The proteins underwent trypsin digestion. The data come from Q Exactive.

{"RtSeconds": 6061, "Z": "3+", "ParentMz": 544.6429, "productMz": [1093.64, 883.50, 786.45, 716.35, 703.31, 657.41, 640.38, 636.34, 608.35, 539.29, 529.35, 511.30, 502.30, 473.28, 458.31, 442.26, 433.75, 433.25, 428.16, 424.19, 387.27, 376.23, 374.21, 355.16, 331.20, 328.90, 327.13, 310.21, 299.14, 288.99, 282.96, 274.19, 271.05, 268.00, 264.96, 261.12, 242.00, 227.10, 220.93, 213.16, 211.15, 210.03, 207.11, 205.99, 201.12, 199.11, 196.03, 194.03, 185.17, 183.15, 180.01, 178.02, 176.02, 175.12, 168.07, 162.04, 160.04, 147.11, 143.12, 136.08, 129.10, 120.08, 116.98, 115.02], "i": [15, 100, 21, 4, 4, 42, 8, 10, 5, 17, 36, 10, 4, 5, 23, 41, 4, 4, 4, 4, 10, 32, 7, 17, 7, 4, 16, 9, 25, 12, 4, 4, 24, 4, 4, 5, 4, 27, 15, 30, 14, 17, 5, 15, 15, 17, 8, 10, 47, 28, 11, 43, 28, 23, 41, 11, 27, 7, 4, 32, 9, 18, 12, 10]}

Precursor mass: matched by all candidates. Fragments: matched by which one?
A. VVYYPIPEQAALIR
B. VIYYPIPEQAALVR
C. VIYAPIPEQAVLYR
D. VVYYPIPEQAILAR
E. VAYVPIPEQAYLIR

VIYYPIPEQAALVR, choice B. Matched b and y ion counts: 1 for A, 14 for B, 5 for C, 1 for D and 1 for E.

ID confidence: secure
Assigned peaks: 175.12 -> y1, 274.19 -> y2, 387.27 -> y3, 458.31 -> y4, 529.35 -> y5, 657.41 -> y6, 786.45 -> y7, 883.50 -> y8, 442.26 -> y8^2+, 1093.64 -> y10, 213.16 -> b2, 376.23 -> b3, 539.29 -> b4, 636.34 -> b5, 640.38 -> y6-NH3, 433.25 -> y8-H2O^2+, 185.17 -> a2, 608.35 -> a5, 183.15 -> int. PI-CO, 199.11 -> int. PE-CO, 211.15 -> int. PI, 227.10 -> int. PE, 261.12 -> int. YP, 299.14 -> int. YY-CO, 327.13 -> int. YY, 355.16 -> int. PEQ, 374.21 -> int. YPI, 424.19 -> int. YYP, 136.08 -> immonium Y